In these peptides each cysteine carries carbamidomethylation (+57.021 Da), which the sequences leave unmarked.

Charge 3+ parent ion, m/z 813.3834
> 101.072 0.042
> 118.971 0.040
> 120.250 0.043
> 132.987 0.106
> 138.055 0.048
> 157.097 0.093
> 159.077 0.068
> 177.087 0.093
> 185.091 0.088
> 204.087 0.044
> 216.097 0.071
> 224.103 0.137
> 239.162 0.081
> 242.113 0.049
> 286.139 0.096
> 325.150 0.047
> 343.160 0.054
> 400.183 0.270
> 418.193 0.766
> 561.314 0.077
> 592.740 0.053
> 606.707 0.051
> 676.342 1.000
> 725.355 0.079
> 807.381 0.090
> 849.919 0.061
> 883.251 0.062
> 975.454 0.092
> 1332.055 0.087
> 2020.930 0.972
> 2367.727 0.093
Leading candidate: RQIYDPKYCPQGTVADGAPSGTG
Confidence: very likely, 90%
PTMs: only the fixed ones
Elemental formula: C104H160N30O36S
Theoretical neutral mass: 2437.1332 Da
Share of listed intensity explained: 64%
Cleavages seen: 6 of 22
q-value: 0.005
Protein match: Calponin-2 (CNN2, Q99439)
Position in protein: 266-288
Peaks accounted for: 101.072 (Q immonium), 157.097 (internal PS-CO), 159.077 (y2-H2O), 177.087 (y2), 185.091 (internal PS), 216.097 (y3-H2O), 224.103 (internal PSG-H2O), 242.113 (internal PSG), 286.139 (internal VAD), 343.160 (internal VADG), 400.183 (y5-H2O), 418.193 (y5), 561.314 (b4), 676.342 (b5), 725.355 (b11^2), 807.381 (parent-H2O^3), 975.454 (b17^2)

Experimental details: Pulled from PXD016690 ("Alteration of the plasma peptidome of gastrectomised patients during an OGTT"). Organism of origin: Homo sapiens. Recorded for this sample: material: blood plasma; extract: acetonitrile precipitation and HLB solid-phase extraction (peptides). Measurement was carried out with no protease digestion. Instrument of acquisition: Q Exactive.